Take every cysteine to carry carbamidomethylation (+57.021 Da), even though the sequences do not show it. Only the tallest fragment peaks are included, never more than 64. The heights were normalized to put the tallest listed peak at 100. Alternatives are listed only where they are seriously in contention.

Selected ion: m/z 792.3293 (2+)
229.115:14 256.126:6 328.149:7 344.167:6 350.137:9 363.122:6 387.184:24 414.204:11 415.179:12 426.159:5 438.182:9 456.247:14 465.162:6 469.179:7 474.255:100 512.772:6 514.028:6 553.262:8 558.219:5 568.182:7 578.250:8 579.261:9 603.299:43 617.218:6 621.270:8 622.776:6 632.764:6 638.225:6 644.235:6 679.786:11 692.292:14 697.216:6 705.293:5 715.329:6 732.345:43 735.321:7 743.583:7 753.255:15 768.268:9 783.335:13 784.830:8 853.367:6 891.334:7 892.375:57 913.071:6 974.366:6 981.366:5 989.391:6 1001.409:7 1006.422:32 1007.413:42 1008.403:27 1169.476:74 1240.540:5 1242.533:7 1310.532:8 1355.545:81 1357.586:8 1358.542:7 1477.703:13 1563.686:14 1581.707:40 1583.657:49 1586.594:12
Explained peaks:
229.115	b2
328.149	internal EPT
350.137	internal N(+0.98)AY
415.179	b4
438.182	y7-NH3++
456.247	y4-H2O
474.255	y4
578.250	b5
603.299	y5
692.292	b6
715.329	y6-NH3
732.345	y6
783.335	precursor-H2O++
892.375	y7
981.366	b8
989.391	y8-NH3
1006.422	y8
1169.476	y9
1240.540	y10
1355.545	y11
1583.657	precursor
Best hit: DIN(+0.98)AYNCEEPTEK
Conf.: 0.99
Formula: C65H98N16O28S; Monoisotopic mass: 1582.6457 Da; Matched intensity: 58%; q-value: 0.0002; Protein match: Peroxiredoxin-6 (PRDX6, P30041); Residues: 85-97

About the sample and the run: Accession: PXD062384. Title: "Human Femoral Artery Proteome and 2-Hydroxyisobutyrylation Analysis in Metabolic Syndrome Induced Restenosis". Material from Homo sapiens was analysed. enzyme=trypsin. Spectra from timsTOF Pro. Charge deconvolution was applied to those fragments whose charge was readable.